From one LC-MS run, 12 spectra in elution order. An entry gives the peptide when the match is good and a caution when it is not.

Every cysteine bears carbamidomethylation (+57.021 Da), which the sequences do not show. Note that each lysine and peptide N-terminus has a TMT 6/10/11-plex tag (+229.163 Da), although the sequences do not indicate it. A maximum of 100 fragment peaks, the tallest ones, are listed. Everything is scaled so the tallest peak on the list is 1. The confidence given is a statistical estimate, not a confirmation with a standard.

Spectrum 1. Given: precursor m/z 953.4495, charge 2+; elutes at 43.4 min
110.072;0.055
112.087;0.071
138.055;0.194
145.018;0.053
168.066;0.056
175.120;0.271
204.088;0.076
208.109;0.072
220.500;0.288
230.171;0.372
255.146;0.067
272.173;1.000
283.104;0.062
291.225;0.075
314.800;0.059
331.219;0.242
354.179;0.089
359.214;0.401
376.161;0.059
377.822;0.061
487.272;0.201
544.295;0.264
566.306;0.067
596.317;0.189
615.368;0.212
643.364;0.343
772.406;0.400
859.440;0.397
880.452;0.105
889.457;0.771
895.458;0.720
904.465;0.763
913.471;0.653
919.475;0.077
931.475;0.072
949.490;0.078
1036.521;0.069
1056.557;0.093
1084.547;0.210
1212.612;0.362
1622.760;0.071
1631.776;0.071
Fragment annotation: 175.120 [y1]; 272.173 [y2]; 359.214 [b1]; 487.272 [b2]; 544.295 [b3]; 643.364 [b4]; 772.406 [b5]; 859.440 [b6]; 1084.547 [b9]; 1212.612 [b10]; 255.146 [y2-NH3]; 596.317 [y6-H3PO4]; 949.490 [y10-H3PO4]; 1036.521 [y11-H3PO4]; 331.219 [a1]; 615.368 [a4]; 1056.557 [a9]; 904.465 [parent-H3PO4++]; 354.179 [PGAQ internal]; 112.087 [Imm-R-NH3]; 230.171 [tag ion]
Proposed sequence: EQGVESPGAQPASS(+79.97)PR (probable); alternatively EQGVESPGAQPAS(+79.97)SPR (outside chance)
The site of the modification is ambiguous.
Mods: phosphorylation on S14
Theoretical neutral mass: 1904.8832 Da
Precursor mass error: +0.6 ppm
Share of listed intensity explained: 62%
Protein match: Alpha-taxilin (Txlna, Q6PAM1)
Location: 510-525
Measured neutral mass: 1904.884 Da
Order taken from the database: P7-A9, P11-S14

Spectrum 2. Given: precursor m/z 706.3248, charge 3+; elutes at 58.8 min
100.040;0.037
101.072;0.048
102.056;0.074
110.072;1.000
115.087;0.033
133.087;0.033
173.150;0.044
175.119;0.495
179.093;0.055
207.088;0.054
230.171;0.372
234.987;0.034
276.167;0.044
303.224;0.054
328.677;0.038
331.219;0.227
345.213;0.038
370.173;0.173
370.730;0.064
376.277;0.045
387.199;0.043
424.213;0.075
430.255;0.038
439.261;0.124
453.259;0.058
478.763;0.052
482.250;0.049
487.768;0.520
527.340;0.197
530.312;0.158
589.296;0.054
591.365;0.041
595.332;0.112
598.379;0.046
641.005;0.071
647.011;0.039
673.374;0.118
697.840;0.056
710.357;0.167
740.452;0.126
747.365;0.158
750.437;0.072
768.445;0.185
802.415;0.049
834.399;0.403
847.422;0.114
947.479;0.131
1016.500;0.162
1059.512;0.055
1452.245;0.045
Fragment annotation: 175.119 [y1]; 387.199 [y3]; 589.296 [y5]; 747.365 [y7]; 834.399 [y8]; 947.479 [y9]; 331.219 [b1]; 527.340 [b3]; 598.379 [b4]; 370.173 [y3-NH3]; 1016.500 [y10-H3PO4]; 768.445 [b6-H3PO4]; 453.259 [b7-H3PO4++]; 303.224 [a1]; 110.072 [Imm-H]; 230.171 [tag ion]
Proposed sequence: TPVAS(+79.97)THS(+79.97)ISSATTPDR (favoured); alternatively TPVAST(+79.97)HS(+79.97)ISSATTPDR (outside chance)
The site of the modification is ambiguous.
Protein match: MAP/microtubule affinity-regulating kinase 3 (Mark3, Q03141)
Location: 536-552
Measured neutral mass: 2115.953 Da

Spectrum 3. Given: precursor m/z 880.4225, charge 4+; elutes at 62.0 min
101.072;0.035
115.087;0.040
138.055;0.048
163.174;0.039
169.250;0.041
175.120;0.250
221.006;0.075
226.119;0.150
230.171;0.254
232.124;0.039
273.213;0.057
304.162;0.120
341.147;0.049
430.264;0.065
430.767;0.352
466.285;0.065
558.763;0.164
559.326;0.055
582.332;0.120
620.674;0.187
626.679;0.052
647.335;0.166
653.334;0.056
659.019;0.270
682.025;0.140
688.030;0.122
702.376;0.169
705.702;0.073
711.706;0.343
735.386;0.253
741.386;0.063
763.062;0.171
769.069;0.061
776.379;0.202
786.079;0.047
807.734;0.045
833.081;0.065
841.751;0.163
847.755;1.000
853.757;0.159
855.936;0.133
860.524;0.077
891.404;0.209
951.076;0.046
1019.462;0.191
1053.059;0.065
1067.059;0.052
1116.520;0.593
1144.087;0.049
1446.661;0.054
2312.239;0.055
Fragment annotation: 175.120 [y1]; 304.162 [y2]; 647.335 [y5]; 776.379 [y6]; 891.404 [y7]; 1019.462 [y8]; 1116.520 [y9]; 558.763 [y9++]; 1446.661 [y13]; 860.524 [b4]; 430.767 [b4++]; 466.285 [b5++]; 559.326 [b10+++]; 653.334 [b12+++]; 1067.059 [b15-H3PO4++]; 855.936 [parent-H3PO4++++]; 341.147 [PQD internal]; 101.072 [Imm-Q]; 230.171 [tag ion]
Proposed sequence: KSADAGSQKDS(+79.97)DDSAATPQDETIEER (uncertain); alternatively KSADAGS(+79.97)QKDSDDSAATPQDETIEER (outside chance)
The site of the modification is ambiguous.
Protein match: Triple functional domain protein (Trio, Q0KL02)
Location: 1808-1833
Measured neutral mass: 3517.661 Da

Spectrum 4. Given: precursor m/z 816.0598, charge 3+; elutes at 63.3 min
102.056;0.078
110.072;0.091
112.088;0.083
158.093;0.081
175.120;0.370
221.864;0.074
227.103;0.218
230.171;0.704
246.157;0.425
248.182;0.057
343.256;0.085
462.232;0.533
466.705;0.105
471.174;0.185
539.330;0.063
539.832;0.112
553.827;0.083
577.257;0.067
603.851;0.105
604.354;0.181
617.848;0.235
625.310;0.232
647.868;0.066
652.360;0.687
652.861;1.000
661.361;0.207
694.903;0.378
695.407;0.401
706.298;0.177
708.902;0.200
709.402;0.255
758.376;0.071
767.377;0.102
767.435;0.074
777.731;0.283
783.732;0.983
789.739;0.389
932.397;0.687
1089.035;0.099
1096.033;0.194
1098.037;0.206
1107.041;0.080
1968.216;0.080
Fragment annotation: 175.120 [y1]; 246.157 [y2]; 462.232 [y4]; 577.257 [y5]; 706.298 [y6]; 932.397 [y8]; 466.705 [y8++]; 343.256 [b1]; 617.848 [b7++]; 158.093 [y1-NH3]; 652.360 [b8-H3PO4++]; 708.902 [b9-H3PO4++]; 471.174 [PEED internal]; 102.056 [Imm-E]; 112.088 [Imm-R-NH3]; 230.171 [tag ion]; 652.861 [b8-H3PO4++ isotope]; 709.402 [b9-H3PO4++ isotope]
Proposed sequence: LKASSCES(+79.97)IPEEDSEAR (probable)
Mods: phosphorylation on S8
Theoretical neutral mass: 2445.1500 Da
Precursor mass error: +3.1 ppm
Share of listed intensity explained: 55%
Protein match: A-kinase anchor protein SPHKAP (Sphkap, Q6NSW3)
Location: 1063-1079
Measured neutral mass: 2445.158 Da
Order taken from the database: K2-E7, S8-I9, P10-E11, S14-E15

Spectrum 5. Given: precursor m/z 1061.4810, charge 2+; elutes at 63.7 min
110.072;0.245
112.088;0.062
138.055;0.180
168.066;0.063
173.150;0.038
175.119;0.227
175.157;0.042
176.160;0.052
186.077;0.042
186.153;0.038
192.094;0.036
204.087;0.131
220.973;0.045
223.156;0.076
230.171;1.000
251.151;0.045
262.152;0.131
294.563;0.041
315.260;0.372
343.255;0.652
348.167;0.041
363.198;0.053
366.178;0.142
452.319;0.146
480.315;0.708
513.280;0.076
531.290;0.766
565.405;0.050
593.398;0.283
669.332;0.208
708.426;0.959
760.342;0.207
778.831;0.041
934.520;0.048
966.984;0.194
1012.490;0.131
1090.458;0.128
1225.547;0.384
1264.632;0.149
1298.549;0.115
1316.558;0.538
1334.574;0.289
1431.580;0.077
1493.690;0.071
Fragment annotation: 175.119 [y1]; 262.152 [y2]; 363.198 [y3]; 531.290 [y5]; 343.255 [b1]; 480.315 [b2]; 593.398 [b3]; 708.426 [b4]; 934.520 [b6]; 1264.632 [b9]; 513.280 [y5-H2O]; 760.342 [y7-H3PO4]; 1090.458 [y10-H3PO4]; 1316.558 [y12-H3PO4]; 1431.580 [y13-H3PO4]; 1493.690 [b11-H3PO4]; 315.260 [a1]; 452.319 [a2]; 565.405 [a3]; 1012.490 [parent-H3PO4++]; 223.156 [HI-CO internal]; 251.151 [HI internal]; 366.178 [HID internal]; 110.072 [Imm-H]; 112.088 [Imm-R-NH3]; 230.171 [tag ion]
Proposed sequence: IHIDPESQDCS(+79.97)PATSR (secure)
Mods: phosphorylation on S11
Theoretical neutral mass: 2120.9401 Da
Precursor mass error: +3.5 ppm
Share of listed intensity explained: 79%
Protein match: PDZ and LIM domain protein 4 (Pdlim4, P70271)
Location: 101-116
Measured neutral mass: 2120.947 Da
Order taken from the database: P5-E6, S7-D9, C10-S11, P12-A13

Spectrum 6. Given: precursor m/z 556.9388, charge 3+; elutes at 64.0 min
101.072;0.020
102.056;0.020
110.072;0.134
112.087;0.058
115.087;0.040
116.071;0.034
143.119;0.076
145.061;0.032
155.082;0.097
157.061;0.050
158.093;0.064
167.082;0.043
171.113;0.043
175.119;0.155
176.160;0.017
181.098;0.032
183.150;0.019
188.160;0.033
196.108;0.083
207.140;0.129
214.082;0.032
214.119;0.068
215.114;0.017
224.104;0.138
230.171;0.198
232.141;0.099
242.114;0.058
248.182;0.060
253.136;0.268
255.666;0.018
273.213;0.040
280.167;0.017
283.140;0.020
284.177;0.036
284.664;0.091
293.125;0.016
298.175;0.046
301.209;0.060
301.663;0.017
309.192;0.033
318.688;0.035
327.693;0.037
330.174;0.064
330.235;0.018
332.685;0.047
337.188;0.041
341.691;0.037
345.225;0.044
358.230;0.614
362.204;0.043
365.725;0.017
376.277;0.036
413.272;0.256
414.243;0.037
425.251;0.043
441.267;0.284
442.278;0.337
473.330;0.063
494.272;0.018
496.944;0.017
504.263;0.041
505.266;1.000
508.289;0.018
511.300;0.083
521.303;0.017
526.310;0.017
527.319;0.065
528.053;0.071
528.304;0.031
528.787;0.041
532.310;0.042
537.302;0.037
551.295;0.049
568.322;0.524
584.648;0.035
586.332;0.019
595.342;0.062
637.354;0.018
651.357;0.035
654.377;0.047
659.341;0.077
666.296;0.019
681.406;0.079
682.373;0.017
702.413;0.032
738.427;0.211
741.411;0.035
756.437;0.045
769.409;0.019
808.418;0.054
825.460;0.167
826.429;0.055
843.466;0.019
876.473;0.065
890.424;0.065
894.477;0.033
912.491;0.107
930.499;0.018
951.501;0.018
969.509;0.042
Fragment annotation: 175.119 [y1]; 232.141 [y2]; 345.225 [y3]; 442.278 [y4]; 666.296 [y6]; 301.209 [b1]; 358.230 [b2]; 505.266 [b3]; 659.341 [b5]; 890.424 [b8]; 158.093 [y1-NH3]; 215.114 [y2-NH3]; 425.251 [y4-NH3]; 511.300 [y5-H3PO4]; 568.322 [y6-H3PO4]; 284.664 [y6-H3PO4++]; 681.406 [y7-H3PO4]; 738.427 [y8-H3PO4]; 825.460 [y9-H3PO4]; 912.491 [y10-H3PO4]; 969.509 [y11-H3PO4]; 441.267 [b3-CH4SO]; 595.342 [b5-CH4SO]; 682.373 [b6-CH4SO]; 769.409 [b7-CH4SO]; 826.429 [b8-CH4SO]; 273.213 [a1]; 330.235 [a2]; 143.119 [GL-CO internal]; 145.061 [GS internal]; 155.082 [PG internal]; 171.113 [GL internal]; 224.104 [PGS-H2O internal]; 242.114 [PGS internal]; 112.087 [Imm-R-NH3]; 230.171 [tag ion]
Proposed sequence: AGM(+15.99)PGSSGLGS(+79.97)PLGR (secure)
Mods: oxidation on M3 and phosphorylation on S11
Theoretical neutral mass: 1667.7905 Da
Precursor mass error: +2.4 ppm
Share of listed intensity explained: 63%
Protein match: Bridge-like lipid transfer protein family member 1 (Bltp1, A2AAE1)
Location: 4114-4128
Measured neutral mass: 1667.795 Da
Order taken from the database: P4-G5, S6-G8, G10-S11

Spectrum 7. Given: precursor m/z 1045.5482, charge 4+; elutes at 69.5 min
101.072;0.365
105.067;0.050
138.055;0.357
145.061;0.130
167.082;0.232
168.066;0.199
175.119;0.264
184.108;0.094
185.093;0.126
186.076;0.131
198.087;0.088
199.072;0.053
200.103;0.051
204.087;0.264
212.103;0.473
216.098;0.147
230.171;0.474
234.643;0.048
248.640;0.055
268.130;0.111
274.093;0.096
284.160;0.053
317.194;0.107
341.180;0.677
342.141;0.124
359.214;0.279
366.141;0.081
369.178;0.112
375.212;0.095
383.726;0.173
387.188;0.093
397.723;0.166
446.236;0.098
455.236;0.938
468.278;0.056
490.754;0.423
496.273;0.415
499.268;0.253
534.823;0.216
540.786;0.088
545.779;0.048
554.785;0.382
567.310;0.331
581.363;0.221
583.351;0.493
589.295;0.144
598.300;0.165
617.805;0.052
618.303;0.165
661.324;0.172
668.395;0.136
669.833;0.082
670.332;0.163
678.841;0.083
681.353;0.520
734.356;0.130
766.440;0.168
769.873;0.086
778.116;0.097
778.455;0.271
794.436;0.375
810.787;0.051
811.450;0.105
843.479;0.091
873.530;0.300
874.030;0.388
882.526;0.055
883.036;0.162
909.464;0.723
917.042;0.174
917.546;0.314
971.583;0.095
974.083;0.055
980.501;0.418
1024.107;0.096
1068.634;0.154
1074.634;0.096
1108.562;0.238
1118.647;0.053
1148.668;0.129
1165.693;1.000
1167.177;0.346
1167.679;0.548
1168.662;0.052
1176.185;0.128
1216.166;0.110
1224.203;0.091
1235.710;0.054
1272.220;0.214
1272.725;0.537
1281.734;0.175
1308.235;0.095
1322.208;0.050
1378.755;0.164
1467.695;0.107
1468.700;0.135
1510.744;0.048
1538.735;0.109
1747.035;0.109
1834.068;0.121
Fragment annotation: 175.119 [y1]; 317.194 [y3]; 446.236 [y4]; 971.583 [y7]; 1068.634 [y8]; 534.823 [y8++]; 1165.693 [y9]; 583.351 [y9++]; 810.787 [y19+++]; 359.214 [b1]; 496.273 [b2]; 248.640 [b2++]; 567.310 [b3]; 284.160 [b3++]; 681.353 [b4]; 341.180 [b4++]; 794.436 [b5]; 397.723 [b5++]; 909.464 [b6]; 455.236 [b6++]; 980.501 [b7]; 490.754 [b7++]; 1108.562 [b8]; 554.785 [b8++]; 598.300 [b9++]; 670.332 [b11++]; 1467.695 [b12]; 734.356 [b12++]; 1538.735 [b13]; 769.873 [b13++]; 1148.668 [y9-NH3]; 873.530 [y13-H3PO4++]; 917.042 [y14-H3PO4++]; 1024.107 [y16-H3PO4++]; 1074.634 [y17-H3PO4++]; 1272.220 [y21-H3PO4++]; 545.779 [b8-H2O++]; 589.295 [b9-H2O++]; 617.805 [b10-H2O++]; 618.303 [b10-NH3++]; 661.324 [b11-H2O++]; 468.278 [a2]; 766.440 [a5]; 1510.744 [a13]; 145.061 [SG internal]; 167.082 [PS-H2O internal]; 184.108 [PN-CO internal]; 185.093 [PS internal]; 198.087 [QS-H2O internal]; 200.103 [AQ internal]; 212.103 [PN internal]; 216.098 [QS internal]; 387.188 [PSTT internal]; 101.072 [Imm-Q]; 230.171 [tag ion]; 874.030 [y13-H3PO4++ isotope]; 917.546 [y14-H3PO4++ isotope]; 1272.725 [y21-H3PO4++ isotope]; 1468.700 [b12 isotope]
Proposed sequence: EHANIDAQSGSQAPNPSTTISPGKS(+79.97)PPPAKEAAR (probable); alternatively EHANIDAQSGSQAPNPSTTIS(+79.97)PGKSPPPAKEAAR (outside chance)
The site of the modification is ambiguous.
Mods: phosphorylation on S25
Theoretical neutral mass: 4178.1366 Da
Precursor mass error: +6.5 ppm
Share of listed intensity explained: 72%
Protein match: NAD-dependent protein deacetylase sirtuin-2 (Sirt2, Q8VDQ8)
Location: 348-381
Measured neutral mass: 4178.164 Da
Order taken from the database: G10-S11, P14-N15, P16-S25, P28-K30

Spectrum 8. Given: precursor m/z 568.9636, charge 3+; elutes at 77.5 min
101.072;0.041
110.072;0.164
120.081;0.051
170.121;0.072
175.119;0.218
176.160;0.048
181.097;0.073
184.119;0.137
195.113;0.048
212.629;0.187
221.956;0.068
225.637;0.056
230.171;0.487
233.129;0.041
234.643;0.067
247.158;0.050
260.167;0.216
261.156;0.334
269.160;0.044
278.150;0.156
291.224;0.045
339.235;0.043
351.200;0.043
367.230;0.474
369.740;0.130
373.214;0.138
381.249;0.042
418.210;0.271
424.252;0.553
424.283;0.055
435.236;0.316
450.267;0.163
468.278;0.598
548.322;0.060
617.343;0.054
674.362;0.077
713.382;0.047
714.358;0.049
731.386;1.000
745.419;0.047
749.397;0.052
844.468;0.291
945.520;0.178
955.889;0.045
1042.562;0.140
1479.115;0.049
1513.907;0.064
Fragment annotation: 175.119 [y1]; 435.236 [y3]; 548.322 [y4]; 367.230 [b1]; 184.119 [b1++]; 468.278 [b2]; 234.643 [b2++]; 418.210 [y3-NH3]; 617.343 [y5-H3PO4]; 674.362 [y6-H3PO4]; 731.386 [y7-H3PO4]; 844.468 [y8-H3PO4]; 945.520 [y9-H3PO4]; 1042.562 [y10-H3PO4]; 450.267 [b2-H2O]; 225.637 [b2-H2O++]; 745.419 [b5-H2O]; 373.214 [b5-H2O++]; 339.235 [a1]; 195.113 [PP internal]; 110.072 [Imm-H]; 230.171 [tag ion]
Proposed sequence: HTPPTIGGS(+79.97)LPYR (secure)
Mods: phosphorylation on S9
Theoretical neutral mass: 1703.8599 Da
Precursor mass error: +5.3 ppm
Share of listed intensity explained: 66%
Protein match: Abl interactor 2 (Abi2, P62484)
Location: 293-305
Measured neutral mass: 1703.869 Da
Order taken from the database: P3-S9, P11-Y12

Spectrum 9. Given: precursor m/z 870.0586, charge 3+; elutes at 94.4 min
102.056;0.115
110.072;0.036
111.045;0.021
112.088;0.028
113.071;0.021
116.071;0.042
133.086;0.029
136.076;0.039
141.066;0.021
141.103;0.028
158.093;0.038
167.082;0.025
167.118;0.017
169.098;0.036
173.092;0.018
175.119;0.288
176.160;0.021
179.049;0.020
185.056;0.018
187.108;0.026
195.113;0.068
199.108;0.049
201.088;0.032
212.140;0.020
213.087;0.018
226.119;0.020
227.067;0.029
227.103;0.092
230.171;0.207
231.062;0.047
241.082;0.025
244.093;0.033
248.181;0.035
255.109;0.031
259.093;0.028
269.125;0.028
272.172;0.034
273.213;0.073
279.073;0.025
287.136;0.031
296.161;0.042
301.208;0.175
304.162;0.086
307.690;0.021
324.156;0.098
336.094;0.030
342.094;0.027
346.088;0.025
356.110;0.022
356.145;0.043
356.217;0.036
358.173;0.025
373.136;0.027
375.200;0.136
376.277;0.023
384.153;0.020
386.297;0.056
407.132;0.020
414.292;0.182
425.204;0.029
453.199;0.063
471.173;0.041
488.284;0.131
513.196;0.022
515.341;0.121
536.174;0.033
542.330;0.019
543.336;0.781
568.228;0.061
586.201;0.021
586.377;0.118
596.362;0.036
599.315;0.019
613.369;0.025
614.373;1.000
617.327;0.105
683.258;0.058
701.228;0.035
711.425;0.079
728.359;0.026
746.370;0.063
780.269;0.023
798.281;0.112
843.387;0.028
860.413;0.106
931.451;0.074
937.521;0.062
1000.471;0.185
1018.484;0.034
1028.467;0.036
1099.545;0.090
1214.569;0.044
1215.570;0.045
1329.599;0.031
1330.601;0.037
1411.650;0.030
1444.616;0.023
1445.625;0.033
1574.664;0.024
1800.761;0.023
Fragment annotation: 175.119 [y1]; 304.162 [y2]; 375.200 [y3]; 488.284 [y4]; 617.327 [y5]; 746.370 [y6]; 860.413 [y7]; 931.451 [y8]; 301.208 [b1]; 414.292 [b2]; 543.336 [b3]; 614.373 [b4]; 711.425 [b5]; 937.521 [b7]; 1411.650 [b11]; 158.093 [y1-NH3]; 287.136 [y2-NH3]; 358.173 [y3-NH3]; 599.315 [y5-H2O]; 728.359 [y6-H2O]; 843.387 [y7-NH3]; 1000.471 [y9-H3PO4]; 1099.545 [y10-H3PO4]; 1214.569 [y11-H3PO4]; 1329.599 [y12-H3PO4]; 1444.616 [y13-H3PO4]; 596.362 [b4-H2O]; 273.213 [a1]; 386.297 [a2]; 515.341 [a3]; 586.377 [a4]; 141.103 [AP-CO internal]; 167.118 [PP-CO internal]; 169.098 [AP internal]; 173.092 [EA-CO internal]; 195.113 [PP internal]; 199.108 [PE-CO internal]; 201.088 [EA internal]; 227.103 [PE internal]; 231.062 [DD internal]; 241.082 [EE-H2O internal]; 244.093 [NE internal]; 259.093 [EE internal]; 324.156 [PPE internal]; 346.088 [DDD internal]; 356.145 [PEE internal]; 373.136 [NEE internal]; 453.199 [PPEE internal]; 471.173 [PEED internal]; 568.228 [PPEED internal]; 586.201 [PEEDD internal]; 683.258 [PPEEDD internal]; 701.228 [PEEDDD internal]; 102.056 [Imm-E]; 112.088 [Imm-R-NH3]; 230.171 [tag ion]; 1215.570 [y11-H3PO4 isotope]; 1330.601 [y12-H3PO4 isotope]; 1445.625 [y13-H3PO4 isotope]
Proposed sequence: ALEAPPEEDDDVS(+79.97)ANEELAER (secure)
Mods: phosphorylation on S13
Theoretical neutral mass: 2607.1428 Da
Precursor mass error: +4.3 ppm
Share of listed intensity explained: 83%
Measured neutral mass: 2607.154 Da
Order taken from the database: P6-E7, E8-D11, V12-S13

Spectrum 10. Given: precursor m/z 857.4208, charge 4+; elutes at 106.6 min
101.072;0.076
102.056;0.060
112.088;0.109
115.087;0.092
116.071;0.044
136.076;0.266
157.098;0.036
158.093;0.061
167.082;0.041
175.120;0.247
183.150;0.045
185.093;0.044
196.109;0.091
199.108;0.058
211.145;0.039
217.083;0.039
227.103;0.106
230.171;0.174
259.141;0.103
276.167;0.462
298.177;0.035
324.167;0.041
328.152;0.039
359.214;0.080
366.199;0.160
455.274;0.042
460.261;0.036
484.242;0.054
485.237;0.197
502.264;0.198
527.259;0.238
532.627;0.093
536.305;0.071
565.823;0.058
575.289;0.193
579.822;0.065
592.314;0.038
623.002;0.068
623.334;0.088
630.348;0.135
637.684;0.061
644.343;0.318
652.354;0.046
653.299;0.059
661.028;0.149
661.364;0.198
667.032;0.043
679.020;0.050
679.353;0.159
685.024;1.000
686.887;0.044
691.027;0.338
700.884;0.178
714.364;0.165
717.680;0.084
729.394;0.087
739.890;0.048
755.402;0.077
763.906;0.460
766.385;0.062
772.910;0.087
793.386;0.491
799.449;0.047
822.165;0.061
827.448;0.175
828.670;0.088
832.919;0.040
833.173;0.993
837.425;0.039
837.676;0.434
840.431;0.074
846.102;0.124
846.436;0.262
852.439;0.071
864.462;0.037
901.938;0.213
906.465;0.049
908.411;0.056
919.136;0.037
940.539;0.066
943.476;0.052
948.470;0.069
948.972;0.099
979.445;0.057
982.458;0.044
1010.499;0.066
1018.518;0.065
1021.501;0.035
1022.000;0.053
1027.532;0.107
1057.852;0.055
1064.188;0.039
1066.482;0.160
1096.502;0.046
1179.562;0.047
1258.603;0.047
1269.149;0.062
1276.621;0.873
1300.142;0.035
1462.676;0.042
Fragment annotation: 175.120 [y1]; 276.167 [y2]; 502.264 [y4]; 793.386 [y6]; 908.411 [y7]; 979.445 [y8]; 1066.482 [y9]; 1179.562 [y10]; 1276.621 [y11]; 1462.676 [y13]; 901.938 [y16++]; 359.214 [b1]; 460.261 [b2]; 575.289 [b3]; 366.199 [b4++]; 536.305 [b7++]; 579.822 [b8++]; 644.343 [b9++]; 700.884 [b10++]; 729.394 [b11++]; 717.680 [b17+++]; 158.093 [y1-NH3]; 259.141 [y2-NH3]; 485.237 [y4-NH3]; 1258.603 [y11-H2O]; 1021.501 [y19-H3PO4++]; 714.364 [b4-NH3]; 827.448 [b5-NH3]; 940.539 [b6-NH3]; 763.906 [b12-H3PO4++]; 832.919 [parent-H3PO4++++]; 157.098 [PS-CO internal]; 167.082 [PS-H2O internal]; 183.150 [PL-CO internal]; 185.093 [PS internal]; 199.108 [PE-CO internal]; 211.145 [PL internal]; 217.083 [TD internal]; 227.103 [PE internal]; 298.177 [PLS internal]; 328.152 [PET internal]; 484.242 [PLSAD internal]; 527.259 [PSRAD internal]; 101.072 [Imm-Q]; 102.056 [Imm-E]; 112.088 [Imm-R-NH3]; 136.076 [Imm-Y]; 230.171 [tag ion]; 1022.000 [y19-H3PO4++ isotope]
Proposed sequence: ETDRLINSELGS(+79.97)PSRADPLSADYQPETR (secure)
Mods: phosphorylation on S12
Theoretical neutral mass: 3425.6303 Da
Precursor mass error: +6.9 ppm
Share of listed intensity explained: 53%
Protein match: Heparan-alpha-glucosaminide N-acetyltransferase (Hgsnat, Q3UDW8)
Location: 227-254
Measured neutral mass: 3425.654 Da
Order taken from the database: L5-N7, P13-R15, A16-D17, Y23-Q24, P25-E26

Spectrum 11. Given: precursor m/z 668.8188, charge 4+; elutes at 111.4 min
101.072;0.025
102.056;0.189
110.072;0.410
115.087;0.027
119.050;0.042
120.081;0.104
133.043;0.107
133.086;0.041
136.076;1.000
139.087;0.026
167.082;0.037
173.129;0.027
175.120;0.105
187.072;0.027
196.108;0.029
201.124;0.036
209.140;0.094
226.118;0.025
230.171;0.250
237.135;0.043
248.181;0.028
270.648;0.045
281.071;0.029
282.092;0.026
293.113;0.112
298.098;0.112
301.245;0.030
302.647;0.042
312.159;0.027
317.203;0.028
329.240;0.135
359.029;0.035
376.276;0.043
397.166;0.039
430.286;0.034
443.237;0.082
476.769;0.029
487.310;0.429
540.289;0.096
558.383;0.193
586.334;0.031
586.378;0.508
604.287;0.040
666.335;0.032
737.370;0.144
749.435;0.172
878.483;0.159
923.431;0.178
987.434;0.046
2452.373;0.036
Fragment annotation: 175.120 [y1]; 604.287 [y5]; 302.647 [y5++]; 329.240 [b1]; 430.286 [b2]; 487.310 [b3]; 586.378 [b4]; 749.435 [b5]; 878.483 [b6]; 443.237 [y4-CH4SO]; 540.289 [y5-CH4SO]; 270.648 [y5-CH4SO++]; 987.434 [y10-H3PO4]; 301.245 [a1]; 558.383 [a4]; 173.129 [LS-CO internal]; 187.072 [AD internal]; 201.124 [LS internal]; 209.140 [HV-CO internal]; 237.135 [HV internal]; 293.113 [YE internal]; 298.098 [CH internal]; 397.166 [CHV internal]; 101.072 [Imm-Q]; 102.056 [Imm-E]; 110.072 [Imm-H]; 133.043 [Imm-C(cam)]; 136.076 [Imm-Y]; 230.171 [tag ion]
Proposed sequence: VTGVYELSLCHVADAGS(+79.97)PGM(+15.99)QR (probable)
Mods: phosphorylation on S17 and oxidation on M20
Theoretical neutral mass: 2671.2338 Da
Precursor mass error: +4.6 ppm
Share of listed intensity explained: 82%
Protein match: Kinesin-like protein KIF1A (Kif1a, P33173)
Location: 1326-1347
Measured neutral mass: 2671.246 Da
Order taken from the database: L7-S17, P18-Q21

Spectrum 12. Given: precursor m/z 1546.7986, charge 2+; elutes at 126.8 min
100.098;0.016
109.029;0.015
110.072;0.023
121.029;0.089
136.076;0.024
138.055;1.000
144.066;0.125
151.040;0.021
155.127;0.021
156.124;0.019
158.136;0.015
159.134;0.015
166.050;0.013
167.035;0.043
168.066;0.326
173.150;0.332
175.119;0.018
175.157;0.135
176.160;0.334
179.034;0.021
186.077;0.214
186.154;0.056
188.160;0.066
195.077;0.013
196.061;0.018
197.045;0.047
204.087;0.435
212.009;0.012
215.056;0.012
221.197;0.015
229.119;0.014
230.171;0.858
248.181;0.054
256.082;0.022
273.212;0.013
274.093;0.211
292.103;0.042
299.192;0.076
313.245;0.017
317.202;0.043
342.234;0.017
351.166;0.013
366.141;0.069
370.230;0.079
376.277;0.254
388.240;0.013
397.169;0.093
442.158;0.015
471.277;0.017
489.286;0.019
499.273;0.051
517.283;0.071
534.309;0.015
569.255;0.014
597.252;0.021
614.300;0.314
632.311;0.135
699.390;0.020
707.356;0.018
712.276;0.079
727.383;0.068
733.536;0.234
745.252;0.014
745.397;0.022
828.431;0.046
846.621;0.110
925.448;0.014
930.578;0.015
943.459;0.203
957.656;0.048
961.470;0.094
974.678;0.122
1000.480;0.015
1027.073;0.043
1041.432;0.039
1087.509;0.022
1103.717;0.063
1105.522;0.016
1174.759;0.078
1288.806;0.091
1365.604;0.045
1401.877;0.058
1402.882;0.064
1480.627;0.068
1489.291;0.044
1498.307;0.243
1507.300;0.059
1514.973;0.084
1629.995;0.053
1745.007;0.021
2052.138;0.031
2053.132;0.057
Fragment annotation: 376.277 [y1]; 733.536 [y2]; 846.621 [y3]; 974.678 [y4]; 1103.717 [y5]; 1174.759 [y6]; 1288.806 [y7]; 1401.877 [y8]; 1514.973 [y9]; 1629.995 [y10]; 1745.007 [y11]; 2052.138 [y14]; 397.169 [b1]; 597.252 [b3]; 712.276 [b4]; 1041.432 [b7]; 957.656 [y4-NH3]; 370.230 [b2-H3PO4]; 499.273 [b3-H3PO4]; 614.300 [b4-H3PO4]; 727.383 [b5-H3PO4]; 828.431 [b6-H3PO4]; 943.459 [b7-H3PO4]; 1000.480 [b8-H3PO4]; 1087.509 [b9-H3PO4]; 1365.604 [b11-H3PO4]; 1480.627 [b12-H3PO4]; 569.255 [a3]; 136.076 [Imm-Y]; 230.171 [tag ion]; 1402.882 [y8 isotope]; 2053.132 [y14 isotope]
Proposed sequence: S(+79.97)AEDLTDGSYDDILNAEQLKK (probable); alternatively SAEDLT(+79.97)DGSYDDILNAEQLKK (outside chance)
The site of the modification is ambiguous.
Mods: phosphorylation on S1
Theoretical neutral mass: 3091.5571 Da
Precursor mass error: +8.3 ppm
Share of listed intensity explained: 41%
Protein match: Armadillo repeat-containing protein 10 (Armc10, Q9D0L7)
Location: 43-63
Measured neutral mass: 3091.583 Da
Order taken from the database: A2-E3, L5-D7, G8-Y10

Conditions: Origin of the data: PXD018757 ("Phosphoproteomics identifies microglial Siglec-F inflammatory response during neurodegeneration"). Sample organism: Mus musculus. The sample: method: TMT labelled, phosphopeptide enrichment, LC-MS/MS. Digested with trypsin. Peptide fragmentation: HCD.